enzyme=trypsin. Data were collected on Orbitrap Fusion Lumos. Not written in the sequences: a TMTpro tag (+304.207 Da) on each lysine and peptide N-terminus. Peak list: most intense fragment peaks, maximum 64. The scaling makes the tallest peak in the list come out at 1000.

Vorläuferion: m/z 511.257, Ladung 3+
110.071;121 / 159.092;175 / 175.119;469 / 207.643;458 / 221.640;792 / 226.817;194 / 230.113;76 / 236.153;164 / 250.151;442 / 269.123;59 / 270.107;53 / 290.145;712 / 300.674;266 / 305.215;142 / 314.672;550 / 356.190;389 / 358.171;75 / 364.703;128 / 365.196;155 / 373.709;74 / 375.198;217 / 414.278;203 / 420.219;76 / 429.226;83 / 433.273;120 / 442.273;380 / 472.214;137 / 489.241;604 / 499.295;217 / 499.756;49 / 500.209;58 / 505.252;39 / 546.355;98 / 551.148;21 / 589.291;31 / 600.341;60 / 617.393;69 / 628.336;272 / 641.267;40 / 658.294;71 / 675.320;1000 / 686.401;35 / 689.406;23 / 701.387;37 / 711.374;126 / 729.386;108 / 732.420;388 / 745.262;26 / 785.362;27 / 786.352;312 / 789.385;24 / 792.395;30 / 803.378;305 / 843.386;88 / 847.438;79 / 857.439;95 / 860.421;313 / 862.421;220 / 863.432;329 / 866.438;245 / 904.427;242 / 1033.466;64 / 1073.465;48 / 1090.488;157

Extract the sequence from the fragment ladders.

From precursor m/z 511.257 and charge 3+, the neutral mass comes to 1530.749 Da.

y ions: C-terminus first, starting mass water plus a proton (19.018):
y1 175.119: +156.101 = R
y3 375.198: +200.079 = a gap, perhaps A + E, or C + P
y4 489.241: +114.043 = N
y5 675.320: +186.079 = W
y6 803.378: +128.058 = Q
y7 904.427: +101.049 = T
y8 1033.466: +129.039 = E
y9 1090.488: +57.022 = G
From the final y ion to the whole peptide (MH+): 441.27 = H with the terminal +304.21

Reading the b ions from the N-terminus, with a proton (1.007) as the start:
b1 442.273: +441.266 = H with the terminal +304.21
b2 499.295: +57.022 = G
b3 628.336: +129.041 = E
b4 729.386: +101.050 = T
b5 857.439: +128.053 = Q

Reading, N- to C-terminus: HGETQWN<gap 200.079>R (unresolved stretches are given as masses).

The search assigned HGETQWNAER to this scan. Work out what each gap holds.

Gap 200.079 -> AE (200.080)
Peptide mass: 1530.750 Da (calculated).

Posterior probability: 0.99
Peak annotations:
ion	m/z
y5	675.320
b1^2+	221.640
y4	489.241
b3^2+	314.672
y1	175.119
b2^2+	250.151
b4-H2O^2+	356.190
b1	442.273
y6-NH3	786.352
y6	803.378
b3	628.336
y7	904.427
b2	499.295
y3	375.198
a1	414.278
W immonium	159.092
y9	1090.488
b4^2+	365.196
whole tag	305.215
y4-NH3	472.214
b4-H2O	711.374
H immonium	110.071
b4	729.386
b5	857.439
b5^2+	429.226
b5-H2O^2+	420.219
int TQ	230.113
y3-NH3	358.171
y5-NH3	658.294
y8	1033.466
a3	600.341
y9-NH3	1073.465
precursor-H2O^3+	505.252
a4	701.387
y6-H2O	785.362